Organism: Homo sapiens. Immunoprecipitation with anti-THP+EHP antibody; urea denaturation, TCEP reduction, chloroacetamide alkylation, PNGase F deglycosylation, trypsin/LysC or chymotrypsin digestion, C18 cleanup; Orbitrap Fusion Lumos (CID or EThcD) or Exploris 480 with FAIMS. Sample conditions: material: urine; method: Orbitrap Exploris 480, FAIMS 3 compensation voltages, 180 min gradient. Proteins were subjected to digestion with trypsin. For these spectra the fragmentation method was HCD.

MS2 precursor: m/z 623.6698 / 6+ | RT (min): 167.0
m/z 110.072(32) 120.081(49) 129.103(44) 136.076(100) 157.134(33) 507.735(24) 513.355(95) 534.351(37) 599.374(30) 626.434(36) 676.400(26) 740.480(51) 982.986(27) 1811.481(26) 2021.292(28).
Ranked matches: {"IAELC[Carbamidomethyl]ANSIKDYELQLASYTSGLETLLNIPIKR": 0.60}
Neutral mass: 3735.975 Da
What each peak is: 136.076 is imm. Y | 157.134 is a2 | 513.355 is y4 | 534.351 is y9^2 | 626.434 is y5 | 740.480 is y6